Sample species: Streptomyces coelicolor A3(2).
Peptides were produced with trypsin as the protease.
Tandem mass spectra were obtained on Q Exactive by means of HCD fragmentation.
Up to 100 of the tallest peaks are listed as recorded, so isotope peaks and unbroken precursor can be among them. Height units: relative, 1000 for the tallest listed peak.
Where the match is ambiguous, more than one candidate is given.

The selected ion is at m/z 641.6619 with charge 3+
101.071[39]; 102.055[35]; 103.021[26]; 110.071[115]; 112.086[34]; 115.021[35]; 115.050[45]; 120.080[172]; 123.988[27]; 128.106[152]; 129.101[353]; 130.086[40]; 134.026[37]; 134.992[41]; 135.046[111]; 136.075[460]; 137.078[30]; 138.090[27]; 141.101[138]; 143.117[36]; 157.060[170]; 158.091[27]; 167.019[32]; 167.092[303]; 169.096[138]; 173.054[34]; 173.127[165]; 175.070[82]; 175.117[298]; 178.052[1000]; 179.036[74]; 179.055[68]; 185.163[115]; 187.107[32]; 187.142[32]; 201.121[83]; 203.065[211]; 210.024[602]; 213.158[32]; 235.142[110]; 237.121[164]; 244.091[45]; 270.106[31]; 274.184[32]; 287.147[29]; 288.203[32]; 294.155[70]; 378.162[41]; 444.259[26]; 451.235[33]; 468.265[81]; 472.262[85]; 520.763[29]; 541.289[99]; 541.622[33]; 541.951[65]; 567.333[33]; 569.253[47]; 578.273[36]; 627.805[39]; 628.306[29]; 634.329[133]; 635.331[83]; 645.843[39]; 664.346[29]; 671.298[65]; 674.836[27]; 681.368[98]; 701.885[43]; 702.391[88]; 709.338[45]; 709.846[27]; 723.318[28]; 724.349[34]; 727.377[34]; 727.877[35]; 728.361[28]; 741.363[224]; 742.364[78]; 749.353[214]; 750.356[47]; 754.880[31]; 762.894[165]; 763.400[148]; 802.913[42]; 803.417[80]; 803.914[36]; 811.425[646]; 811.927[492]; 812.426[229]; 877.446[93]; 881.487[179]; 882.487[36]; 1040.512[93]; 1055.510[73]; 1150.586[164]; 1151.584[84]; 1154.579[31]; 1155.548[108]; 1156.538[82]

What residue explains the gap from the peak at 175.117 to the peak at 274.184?
Gap of 99.067 observed, consistent with residue mass 99.068 for valine (V).

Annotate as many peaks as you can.
811.425 y14++
811.927 y14++ isotope
175.117 y1
812.426 y14++ 2nd isotope
203.065 b2
881.487 y7
120.080 F immonium
762.894 y13++
1150.586 y10
763.400 y13++ isotope
110.071 H immonium
541.289 y14+++
681.368 y5
472.262 int PAFR
1151.584 y10 isotope
175.070 a2
468.265 y3
803.417 y14-NH3++ isotope
802.913 y14-NH3++
882.487 y7 isotope
803.914 y14-NH3++ 2nd isotope
727.877 y12++ isotope
112.086 R-NH3 immonium
727.377 y12++
567.333 y4
451.235 y3-NH3
541.622 y14+++ isotope
274.184 y2
270.106 int PGD
664.346 y5-NH3
728.361 b14++
158.091 y1-NH3

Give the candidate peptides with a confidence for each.
SDVPAFRPGDTVNVH(cam)VR (prob. 0.90)